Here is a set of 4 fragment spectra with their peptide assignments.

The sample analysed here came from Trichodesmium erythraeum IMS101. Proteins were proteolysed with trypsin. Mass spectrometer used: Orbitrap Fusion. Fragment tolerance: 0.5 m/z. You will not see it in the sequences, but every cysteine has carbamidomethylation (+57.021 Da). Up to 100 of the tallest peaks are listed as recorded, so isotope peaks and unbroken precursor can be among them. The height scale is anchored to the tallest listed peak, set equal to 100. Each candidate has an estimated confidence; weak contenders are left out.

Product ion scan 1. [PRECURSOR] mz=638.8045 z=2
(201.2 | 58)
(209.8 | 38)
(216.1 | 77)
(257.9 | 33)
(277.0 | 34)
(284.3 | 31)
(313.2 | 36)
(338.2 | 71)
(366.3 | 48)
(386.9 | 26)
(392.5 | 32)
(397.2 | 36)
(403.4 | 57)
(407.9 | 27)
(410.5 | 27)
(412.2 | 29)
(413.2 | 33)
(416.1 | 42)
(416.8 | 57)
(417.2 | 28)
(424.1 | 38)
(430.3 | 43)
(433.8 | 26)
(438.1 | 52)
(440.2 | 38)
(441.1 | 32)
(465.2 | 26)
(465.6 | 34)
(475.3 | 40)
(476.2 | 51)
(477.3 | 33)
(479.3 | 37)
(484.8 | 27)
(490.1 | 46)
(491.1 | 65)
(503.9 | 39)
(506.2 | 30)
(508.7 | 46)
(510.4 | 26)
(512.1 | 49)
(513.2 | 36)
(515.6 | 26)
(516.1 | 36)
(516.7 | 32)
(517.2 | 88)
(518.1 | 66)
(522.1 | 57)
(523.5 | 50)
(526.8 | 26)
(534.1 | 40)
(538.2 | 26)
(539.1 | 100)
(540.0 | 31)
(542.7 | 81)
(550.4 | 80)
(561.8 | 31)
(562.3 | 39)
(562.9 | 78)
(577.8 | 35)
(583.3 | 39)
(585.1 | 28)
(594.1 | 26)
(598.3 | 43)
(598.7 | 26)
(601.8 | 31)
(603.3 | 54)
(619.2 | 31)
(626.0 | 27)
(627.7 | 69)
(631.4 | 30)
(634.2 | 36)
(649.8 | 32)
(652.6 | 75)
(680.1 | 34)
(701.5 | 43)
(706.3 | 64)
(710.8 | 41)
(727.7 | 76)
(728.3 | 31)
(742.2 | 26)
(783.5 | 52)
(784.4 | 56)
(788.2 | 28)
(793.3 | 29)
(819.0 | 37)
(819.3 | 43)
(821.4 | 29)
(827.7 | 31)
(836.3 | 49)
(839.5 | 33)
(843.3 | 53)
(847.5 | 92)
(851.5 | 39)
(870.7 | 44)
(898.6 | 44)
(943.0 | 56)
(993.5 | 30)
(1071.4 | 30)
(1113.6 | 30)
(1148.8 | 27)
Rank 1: VTNDPM(+15.99)VTPMR (confidence 90%)
Share of listed intensity explained: 8%
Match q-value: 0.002
From protein: NAD(P)H-quinone oxidoreductase subunit I (ndhI, Q115G6)
Precursor neutral mass: 1275.594 Da
Residues the ladder does not order: V1-T2, N3-D4, P5-M6, V7-T8, P9-R11
What each peak is:
403.4	y3
603.3	y5
847.5	y7
201.2	b2
430.3	b4
412.2	b4-18
510.4	b5-17

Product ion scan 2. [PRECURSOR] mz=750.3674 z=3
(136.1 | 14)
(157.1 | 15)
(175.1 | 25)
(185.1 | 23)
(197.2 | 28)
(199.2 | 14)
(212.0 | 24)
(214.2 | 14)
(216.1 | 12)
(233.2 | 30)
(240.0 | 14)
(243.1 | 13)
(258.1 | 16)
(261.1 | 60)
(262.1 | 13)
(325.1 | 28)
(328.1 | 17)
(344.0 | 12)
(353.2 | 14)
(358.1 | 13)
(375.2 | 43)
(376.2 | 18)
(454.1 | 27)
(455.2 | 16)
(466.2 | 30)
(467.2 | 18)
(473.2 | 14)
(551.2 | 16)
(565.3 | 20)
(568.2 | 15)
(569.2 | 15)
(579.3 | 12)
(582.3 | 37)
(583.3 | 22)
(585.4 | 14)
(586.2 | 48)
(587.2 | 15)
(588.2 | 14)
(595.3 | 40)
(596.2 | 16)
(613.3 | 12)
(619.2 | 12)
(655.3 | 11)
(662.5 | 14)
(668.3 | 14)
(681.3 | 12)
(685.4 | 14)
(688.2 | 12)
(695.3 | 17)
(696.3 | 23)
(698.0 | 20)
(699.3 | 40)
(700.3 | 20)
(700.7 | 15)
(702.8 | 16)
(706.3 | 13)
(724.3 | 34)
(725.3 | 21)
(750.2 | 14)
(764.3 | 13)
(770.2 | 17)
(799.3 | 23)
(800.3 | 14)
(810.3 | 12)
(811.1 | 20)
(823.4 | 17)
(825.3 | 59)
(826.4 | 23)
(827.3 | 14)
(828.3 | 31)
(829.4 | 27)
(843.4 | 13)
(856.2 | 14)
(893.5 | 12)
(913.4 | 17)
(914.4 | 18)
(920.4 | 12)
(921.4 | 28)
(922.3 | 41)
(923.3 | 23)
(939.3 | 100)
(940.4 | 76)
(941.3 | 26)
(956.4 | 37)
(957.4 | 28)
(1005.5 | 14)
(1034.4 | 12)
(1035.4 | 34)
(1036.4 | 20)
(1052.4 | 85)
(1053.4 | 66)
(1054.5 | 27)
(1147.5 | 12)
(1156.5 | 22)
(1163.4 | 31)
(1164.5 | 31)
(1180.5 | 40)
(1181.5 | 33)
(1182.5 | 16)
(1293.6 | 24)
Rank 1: M(+15.99)LNPNLEQIQLNTEEYQR (confidence 99%)
Share of listed intensity explained: 50%
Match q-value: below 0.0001
From protein: UBA/THIF-type NAD/FAD binding fold (Tery_1108, Q116V2)
Precursor neutral mass: 2248.080 Da
Residues the ladder does not order: M1-L2, P4-N5, Y16-Q17
What each peak is:
175.1	y1
466.2	y3
595.3	y4
724.3	y5
825.3	y6
939.3	y7
1052.4	y8
1180.5	y9
1293.6	y10
261.1	b2
375.2	b3
586.2	b5
699.3	b6
828.3	b7
956.4	b8
706.3	y5-18
921.4	y7-18
922.3	y7-17
1034.4	y8-18
243.1	b2-18
358.1	b3-17
568.2	b5-18
569.2	b5-17
681.3	b6-18
136.1	imm Y
587.2	b5 iso1
596.2	y4 iso1
700.3	b6 iso1
725.3	y5 iso1
826.4	y6 iso1
923.3	y7-17 iso1
940.4	y7 iso1
957.4	b8 iso1
1053.4	y8 iso1
1181.5	y9 iso1

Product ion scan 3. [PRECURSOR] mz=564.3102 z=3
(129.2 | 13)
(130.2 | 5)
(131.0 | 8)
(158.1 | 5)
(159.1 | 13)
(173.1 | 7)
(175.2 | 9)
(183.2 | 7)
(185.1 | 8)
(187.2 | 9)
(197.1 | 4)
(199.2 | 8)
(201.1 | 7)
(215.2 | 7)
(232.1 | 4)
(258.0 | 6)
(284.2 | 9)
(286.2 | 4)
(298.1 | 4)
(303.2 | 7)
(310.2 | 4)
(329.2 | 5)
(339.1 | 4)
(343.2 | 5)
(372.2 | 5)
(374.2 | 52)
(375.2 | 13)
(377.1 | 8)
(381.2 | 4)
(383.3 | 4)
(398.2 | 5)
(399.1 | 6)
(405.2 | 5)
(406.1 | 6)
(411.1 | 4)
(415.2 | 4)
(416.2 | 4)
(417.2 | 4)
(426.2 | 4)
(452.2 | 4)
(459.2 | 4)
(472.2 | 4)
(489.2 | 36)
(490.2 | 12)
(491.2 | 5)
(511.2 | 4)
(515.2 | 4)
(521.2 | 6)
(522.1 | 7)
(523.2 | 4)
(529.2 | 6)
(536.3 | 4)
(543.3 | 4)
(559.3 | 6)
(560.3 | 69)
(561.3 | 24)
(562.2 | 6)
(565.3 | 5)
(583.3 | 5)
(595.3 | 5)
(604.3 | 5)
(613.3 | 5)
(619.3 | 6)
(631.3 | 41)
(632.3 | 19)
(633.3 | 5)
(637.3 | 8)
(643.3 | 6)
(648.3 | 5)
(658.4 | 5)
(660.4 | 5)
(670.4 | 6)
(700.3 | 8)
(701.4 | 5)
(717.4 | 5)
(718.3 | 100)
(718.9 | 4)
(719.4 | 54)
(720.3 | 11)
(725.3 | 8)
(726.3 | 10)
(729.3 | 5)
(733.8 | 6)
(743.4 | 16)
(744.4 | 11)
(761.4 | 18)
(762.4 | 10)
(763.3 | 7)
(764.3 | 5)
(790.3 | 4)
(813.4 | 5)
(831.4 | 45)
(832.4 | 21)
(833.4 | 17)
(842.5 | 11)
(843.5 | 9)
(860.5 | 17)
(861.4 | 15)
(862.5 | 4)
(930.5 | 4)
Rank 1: MKSVITTVISAADAAGR (confidence 99%)
Share of listed intensity explained: 55%
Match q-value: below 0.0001
From protein: Phycobilisome protein (Tery_0996, Q117F0)
Precursor neutral mass: 1689.909 Da
Residues the ladder does not order: M1-K2, S3-I5, A15-G16
What each peak is:
175.2	y1
303.2	y3
374.2	y4
489.2	y5
560.3	y6
631.3	y7
718.3	y8
831.4	y9
930.5	y10
131.0	b2(2+)
559.3	b5
660.4	b6
761.4	b7
860.5	b8
158.1	y1-17
286.2	y3-17
543.3	y6-17
613.3	y7-18
700.3	y8-18
329.2	b3-18
643.3	b6-17
743.4	b7-18
842.5	b8-18
375.2	y4 iso1
490.2	y5 iso1
561.3	y6 iso1
632.3	y7 iso1
762.4	b7 iso1
832.4	y9 iso1

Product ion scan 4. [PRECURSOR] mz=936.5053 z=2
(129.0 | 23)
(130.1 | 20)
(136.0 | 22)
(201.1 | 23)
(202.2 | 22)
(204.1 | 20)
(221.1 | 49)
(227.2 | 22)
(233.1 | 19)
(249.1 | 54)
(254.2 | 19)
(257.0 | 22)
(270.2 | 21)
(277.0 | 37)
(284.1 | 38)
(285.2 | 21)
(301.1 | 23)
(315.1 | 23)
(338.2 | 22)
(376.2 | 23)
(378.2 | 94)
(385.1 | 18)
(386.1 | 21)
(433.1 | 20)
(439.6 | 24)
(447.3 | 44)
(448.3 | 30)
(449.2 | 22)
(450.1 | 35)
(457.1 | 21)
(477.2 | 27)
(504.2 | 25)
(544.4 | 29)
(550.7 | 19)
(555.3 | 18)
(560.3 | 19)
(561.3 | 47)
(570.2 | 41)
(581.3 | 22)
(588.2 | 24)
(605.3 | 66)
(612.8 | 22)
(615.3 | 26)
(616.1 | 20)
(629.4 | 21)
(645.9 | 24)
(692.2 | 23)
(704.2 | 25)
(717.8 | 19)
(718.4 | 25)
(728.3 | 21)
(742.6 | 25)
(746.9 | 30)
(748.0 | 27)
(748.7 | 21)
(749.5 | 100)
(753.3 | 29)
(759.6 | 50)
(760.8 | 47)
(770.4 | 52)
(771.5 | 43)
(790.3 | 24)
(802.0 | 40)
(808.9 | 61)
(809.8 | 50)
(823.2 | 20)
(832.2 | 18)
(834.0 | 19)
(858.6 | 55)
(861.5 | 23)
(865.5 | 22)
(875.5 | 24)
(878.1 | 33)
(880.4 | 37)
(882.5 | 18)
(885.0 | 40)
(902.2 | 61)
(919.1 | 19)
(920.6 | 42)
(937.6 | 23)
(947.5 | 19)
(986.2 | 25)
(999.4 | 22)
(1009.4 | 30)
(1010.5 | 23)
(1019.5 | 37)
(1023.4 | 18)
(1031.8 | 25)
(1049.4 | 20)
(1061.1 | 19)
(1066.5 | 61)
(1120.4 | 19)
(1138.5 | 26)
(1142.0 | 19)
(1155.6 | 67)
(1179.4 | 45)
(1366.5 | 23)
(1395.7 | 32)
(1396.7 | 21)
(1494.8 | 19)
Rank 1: TFEVAGIQQQPILYHK (confidence 99%)
Share of listed intensity explained: 19%
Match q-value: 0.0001
From protein: Peptidyl-prolyl cis-trans isomerase (Tery_0511, Q118V8)
Precursor neutral mass: 1870.996 Da
Residues the ladder does not order: T1-F2, A5-G6, P11-I12, H15-K16
What each peak is:
284.1	y2
447.3	y3
560.3	y4
770.4	y6
1395.7	y12
1494.8	y13
249.1	b2
378.2	b3
477.2	b4
605.3	b6
718.4	b7
129.0	y1-18
221.1	a2
136.0	imm Y
1396.7	y12 iso1